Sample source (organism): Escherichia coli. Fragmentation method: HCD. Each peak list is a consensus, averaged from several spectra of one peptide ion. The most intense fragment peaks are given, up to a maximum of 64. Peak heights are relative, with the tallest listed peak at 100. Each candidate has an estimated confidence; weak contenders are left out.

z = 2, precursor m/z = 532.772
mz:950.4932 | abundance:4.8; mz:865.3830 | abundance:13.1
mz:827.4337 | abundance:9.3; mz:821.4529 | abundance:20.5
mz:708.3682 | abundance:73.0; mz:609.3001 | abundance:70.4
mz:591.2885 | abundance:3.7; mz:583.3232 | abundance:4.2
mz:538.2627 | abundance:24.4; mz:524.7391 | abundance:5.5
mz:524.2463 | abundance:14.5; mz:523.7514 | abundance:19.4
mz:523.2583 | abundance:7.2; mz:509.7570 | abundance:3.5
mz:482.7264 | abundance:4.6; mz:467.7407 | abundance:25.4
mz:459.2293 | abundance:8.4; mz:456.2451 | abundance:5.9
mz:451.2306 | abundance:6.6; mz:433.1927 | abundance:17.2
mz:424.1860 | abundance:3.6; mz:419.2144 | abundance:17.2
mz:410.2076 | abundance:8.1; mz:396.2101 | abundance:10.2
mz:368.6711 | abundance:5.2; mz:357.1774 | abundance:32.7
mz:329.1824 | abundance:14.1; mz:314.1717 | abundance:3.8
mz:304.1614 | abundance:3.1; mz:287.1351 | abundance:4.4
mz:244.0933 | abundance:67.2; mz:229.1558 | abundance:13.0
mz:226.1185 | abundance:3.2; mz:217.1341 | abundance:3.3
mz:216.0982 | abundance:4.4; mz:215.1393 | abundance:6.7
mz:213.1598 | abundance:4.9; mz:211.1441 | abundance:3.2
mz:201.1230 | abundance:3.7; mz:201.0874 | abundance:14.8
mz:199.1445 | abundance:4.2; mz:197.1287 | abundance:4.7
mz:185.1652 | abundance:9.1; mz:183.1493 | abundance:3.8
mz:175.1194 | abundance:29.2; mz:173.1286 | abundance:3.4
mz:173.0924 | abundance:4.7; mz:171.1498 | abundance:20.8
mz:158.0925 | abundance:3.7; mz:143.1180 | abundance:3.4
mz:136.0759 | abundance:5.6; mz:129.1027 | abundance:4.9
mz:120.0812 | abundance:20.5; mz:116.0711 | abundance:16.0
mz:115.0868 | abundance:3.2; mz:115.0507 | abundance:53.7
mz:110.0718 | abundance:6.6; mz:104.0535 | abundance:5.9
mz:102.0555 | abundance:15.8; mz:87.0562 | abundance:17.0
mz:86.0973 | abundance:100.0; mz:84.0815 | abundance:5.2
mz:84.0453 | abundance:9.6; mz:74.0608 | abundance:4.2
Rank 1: (+43.01)-AEIVASFER
Match confidence: firm, 99%
Other contenders: none
Modifications: carbamylation on the N-terminus
Matched intensity: 65%
Organism: Escherichia coli
Order not shown by the fragments: none
Peak labels:
175.1194,y1
304.1614,y2
451.2306,y3
538.2627,y4
609.3001,y5
708.3682,y6
821.4529,y7
950.4932,y8
115.0507,b1
244.0933,b2
357.1774,b3
456.2451,b4
158.0925,y1-NH3
287.1351,y2-NH3
591.2885,y5-H2O
87.0562,a1
216.0982,a2
329.1824,a3
185.1652,int IV-CO
213.1598,int IV
84.0453,imm(E-H2O)
86.0973,imm(L/I)
102.0555,imm(E)
120.0812,imm(F)